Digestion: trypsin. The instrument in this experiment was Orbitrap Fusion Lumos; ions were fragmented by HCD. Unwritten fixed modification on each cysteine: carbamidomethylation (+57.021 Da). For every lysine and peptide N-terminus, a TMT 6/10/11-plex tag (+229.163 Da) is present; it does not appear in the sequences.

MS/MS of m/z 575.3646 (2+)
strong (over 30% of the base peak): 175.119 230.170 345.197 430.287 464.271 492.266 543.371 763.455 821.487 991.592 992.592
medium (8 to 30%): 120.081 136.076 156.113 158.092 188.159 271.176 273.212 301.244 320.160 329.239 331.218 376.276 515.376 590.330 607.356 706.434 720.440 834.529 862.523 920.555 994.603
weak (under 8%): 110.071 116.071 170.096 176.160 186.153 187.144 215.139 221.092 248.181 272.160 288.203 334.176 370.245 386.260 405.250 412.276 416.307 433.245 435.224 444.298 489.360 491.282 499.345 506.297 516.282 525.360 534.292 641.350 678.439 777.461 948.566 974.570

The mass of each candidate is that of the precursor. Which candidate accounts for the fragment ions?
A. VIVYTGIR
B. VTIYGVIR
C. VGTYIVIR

Answer: B
Ion matches (b and y): 5 for A, 12 for B and 7 for C.

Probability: 99%
Fragment assignments:
136.076: imm Y
158.092: y1-NH3
175.119: y1
187.144: internal-TI-CO
215.139: internal-TI
221.092: internal-YG
230.170: tag ion
271.176: y2-NH3
288.203: y2
301.244: a1
320.160: internal-YGV
329.239: b1
334.176: internal-IYG
370.245: y3-NH3
412.276: b2-H2O
430.287: b2
433.245: internal-IYGV
435.224: internal-TIYG
444.298: y4
515.376: a3
525.360: b3-H2O
543.371: b3
590.330: y5-NH3
607.356: y5
678.439: a4
706.434: b4
720.440: y6
763.455: b5
821.487: y7
834.529: a6
862.523: b6